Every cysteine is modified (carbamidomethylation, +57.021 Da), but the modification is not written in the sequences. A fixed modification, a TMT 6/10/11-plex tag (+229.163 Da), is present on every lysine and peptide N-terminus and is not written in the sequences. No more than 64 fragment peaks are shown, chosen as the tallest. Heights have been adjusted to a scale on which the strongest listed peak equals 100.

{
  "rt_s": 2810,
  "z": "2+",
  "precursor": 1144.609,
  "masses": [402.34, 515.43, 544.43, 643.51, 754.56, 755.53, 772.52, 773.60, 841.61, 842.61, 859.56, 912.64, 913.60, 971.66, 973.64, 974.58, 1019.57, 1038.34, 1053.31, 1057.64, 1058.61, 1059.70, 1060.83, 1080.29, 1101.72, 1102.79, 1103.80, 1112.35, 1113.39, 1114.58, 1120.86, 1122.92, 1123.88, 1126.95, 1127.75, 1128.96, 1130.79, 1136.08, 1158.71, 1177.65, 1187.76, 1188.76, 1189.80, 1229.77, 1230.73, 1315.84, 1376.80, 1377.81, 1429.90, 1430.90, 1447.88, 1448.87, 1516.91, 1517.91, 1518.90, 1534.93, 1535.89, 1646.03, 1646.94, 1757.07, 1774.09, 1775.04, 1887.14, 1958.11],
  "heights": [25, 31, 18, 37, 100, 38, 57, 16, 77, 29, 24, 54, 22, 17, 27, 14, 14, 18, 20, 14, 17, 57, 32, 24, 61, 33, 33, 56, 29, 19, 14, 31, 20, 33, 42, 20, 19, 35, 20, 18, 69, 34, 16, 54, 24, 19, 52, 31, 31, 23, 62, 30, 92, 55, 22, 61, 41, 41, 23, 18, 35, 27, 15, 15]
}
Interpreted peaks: 544.43 -> y4; 754.56 -> y6 +PI; 841.61 -> y7 +S; 912.64 -> y8 +A; 1059.70 -> y9 +F; 1130.79 -> y10 +A; 1187.76 -> y11 +G; 1315.84 -> y12 +Q; 1429.90 -> y13 +N; 1516.91 -> y14 +S; 1646.03 -> y15 +E; 1774.09 -> y16 +Q; 1887.14 -> y17 +I; 1958.11 -> y18 +A; 402.34 -> b2 +TA; 515.43 -> b3 +I; 643.51 -> b4 +Q; 772.52 -> b5 +E; 859.56 -> b6 +S; 973.64 -> b7 +N; 1101.72 -> b8 +Q; 1158.71 -> b9 +G; 1229.77 -> b10 +A; 1376.80 -> b11 +F; 1447.88 -> b12 +A; 1534.93 -> b13 +S; 1136.08 -> precursor-H2O 2+; 755.53 -> y6 M+1; 773.60 -> b5 M+1; 913.60 -> y8 M+1; 974.58 -> b7 M+1; 1060.83 -> y9 M+1; 1102.79 -> b8 M+1; 1188.76 -> y11 M+1; 1230.73 -> b10 M+1; 1377.81 -> b11 M+1; 1430.90 -> y13 M+1; 1448.87 -> b12 M+1; 1517.91 -> y14 M+1; 1535.89 -> b13 M+1; 1646.94 -> y15 M+1; 1775.04 -> y16 M+1
Ranking:
1. TAIQESNQGAFASPIQLQR	secure, 99%
Mods: only the fixed ones | Molecular formula: C96[13C]4H163N28[15N]O32 | Monoisotopic mass: 2287.2123 Da | Intensity explained: 76% | Bonds covered: 14 of 18 | Measured neutral mass: 2287.203 Da | Specificity: one end was not made by the enzyme | Order not shown by the fragments: P14-I15, Q16-R19

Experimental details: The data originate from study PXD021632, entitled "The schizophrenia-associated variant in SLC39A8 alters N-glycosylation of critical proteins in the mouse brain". Sample details: organism: Mus musculus; material: cerebral cortex; time: adult; extract: N-glycopeptides (HILIC and multi-lectin enrichment, PNGase F deglycosylated); fraction: 11. Digestion protease: trypsin. Acquired on Orbitrap Fusion Lumos with CID. Low-resolution MS/MS; allow 0.5 m/z on fragment masses.